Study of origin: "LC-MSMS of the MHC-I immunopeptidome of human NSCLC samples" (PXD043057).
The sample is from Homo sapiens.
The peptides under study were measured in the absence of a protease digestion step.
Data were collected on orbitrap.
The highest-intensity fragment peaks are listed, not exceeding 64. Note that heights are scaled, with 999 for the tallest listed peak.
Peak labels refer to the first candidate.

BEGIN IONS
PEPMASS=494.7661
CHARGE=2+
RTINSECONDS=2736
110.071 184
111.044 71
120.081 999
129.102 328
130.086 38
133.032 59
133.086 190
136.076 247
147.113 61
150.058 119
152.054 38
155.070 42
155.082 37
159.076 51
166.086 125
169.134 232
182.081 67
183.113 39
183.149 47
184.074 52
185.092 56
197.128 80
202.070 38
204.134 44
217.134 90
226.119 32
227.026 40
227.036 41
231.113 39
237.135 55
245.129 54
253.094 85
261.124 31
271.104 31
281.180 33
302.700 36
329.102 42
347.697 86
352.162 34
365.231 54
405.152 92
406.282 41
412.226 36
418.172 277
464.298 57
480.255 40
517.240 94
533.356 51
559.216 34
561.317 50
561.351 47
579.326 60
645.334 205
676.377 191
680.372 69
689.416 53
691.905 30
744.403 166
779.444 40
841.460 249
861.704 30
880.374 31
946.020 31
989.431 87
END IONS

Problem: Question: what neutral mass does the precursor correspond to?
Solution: 987.518 Da, where the mass equals 2 times (m/z − 1.00728).

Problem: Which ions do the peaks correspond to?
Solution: 110.071 -> imm(H), 120.081 -> imm(F), 166.086 -> y1, 169.134 -> int(PV-CO), 197.128 -> int(PV), 217.134 -> a2, 237.135 -> int(VH), 245.129 -> b2, 253.094 -> int(HD), 352.162 -> int(VHD), 365.231 -> int(KVH), 412.226 -> b7 2+, 418.172 -> y3, 464.298 -> int(VKVH), 480.255 -> int(KVHD), 517.240 -> y4, 561.351 -> int(PVKVH), 645.334 -> y5, 676.377 -> int(PVKVHD), 744.403 -> y6, 841.460 -> y7

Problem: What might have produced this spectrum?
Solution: FPVKVHDF, probability 99%

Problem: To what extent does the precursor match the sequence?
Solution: Taking 494.7662 as the calculated m/z, the error equals -0.2 ppm.

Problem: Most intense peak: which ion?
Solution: The signal at m/z 120.081 corresponds to imm(F), namely the immonium ion of phenylalanine.

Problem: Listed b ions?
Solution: b2 and b7.

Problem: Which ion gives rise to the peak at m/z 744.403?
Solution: m/z 744.403 represents y6, namely the last 6 residues (VKVHDF), charge 1+.